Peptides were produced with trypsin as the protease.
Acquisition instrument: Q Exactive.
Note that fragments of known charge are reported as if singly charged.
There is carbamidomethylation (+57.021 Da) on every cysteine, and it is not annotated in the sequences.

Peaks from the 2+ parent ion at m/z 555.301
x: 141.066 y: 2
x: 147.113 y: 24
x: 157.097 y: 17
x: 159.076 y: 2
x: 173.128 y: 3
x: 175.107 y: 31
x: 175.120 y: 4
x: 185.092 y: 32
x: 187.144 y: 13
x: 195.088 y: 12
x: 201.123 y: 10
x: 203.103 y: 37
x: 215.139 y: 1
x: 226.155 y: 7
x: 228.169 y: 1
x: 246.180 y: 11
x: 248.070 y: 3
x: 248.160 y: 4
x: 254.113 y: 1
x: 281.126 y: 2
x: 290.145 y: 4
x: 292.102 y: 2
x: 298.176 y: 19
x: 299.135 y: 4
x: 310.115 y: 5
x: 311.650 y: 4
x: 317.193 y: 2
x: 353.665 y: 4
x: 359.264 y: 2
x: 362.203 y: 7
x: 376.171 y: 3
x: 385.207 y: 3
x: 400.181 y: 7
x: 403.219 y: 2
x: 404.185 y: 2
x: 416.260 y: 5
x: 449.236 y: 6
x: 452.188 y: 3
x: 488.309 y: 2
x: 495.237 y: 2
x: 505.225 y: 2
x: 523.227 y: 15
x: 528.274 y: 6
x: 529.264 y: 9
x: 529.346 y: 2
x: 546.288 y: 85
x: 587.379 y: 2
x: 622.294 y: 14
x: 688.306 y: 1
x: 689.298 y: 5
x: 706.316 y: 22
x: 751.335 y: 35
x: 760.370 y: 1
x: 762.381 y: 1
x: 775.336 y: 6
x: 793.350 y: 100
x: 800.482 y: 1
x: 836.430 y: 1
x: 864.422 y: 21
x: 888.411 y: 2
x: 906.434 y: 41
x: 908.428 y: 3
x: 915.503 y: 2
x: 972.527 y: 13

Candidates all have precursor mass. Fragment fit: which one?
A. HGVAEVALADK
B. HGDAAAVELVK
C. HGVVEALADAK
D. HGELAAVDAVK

B, peptide HGDAAAVELVK. Matching b and y ions: 4 for A, 17 for B, 4 for C and 7 for D.

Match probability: 99%
Identified fragments: 147.113 [y(1)], 195.088 [b(2)], 228.169 [y(2)-H2O], 246.180 [y(2)], 292.102 [b(3)-H2O], 310.115 [b(3)], 311.650 [b(7) 2+], 359.264 [y(3)], 376.171 [b(8) 2+], 452.188 [b(5)], 488.309 [y(4)], 523.227 [b(6)], 546.288 [p-H2O 2+], 587.379 [y(5)], 622.294 [b(7)], 751.335 [b(8)], 800.482 [y(8)], 836.430 [a(9)], 864.422 [b(9)], 915.503 [y(9)], 972.527 [y(10)]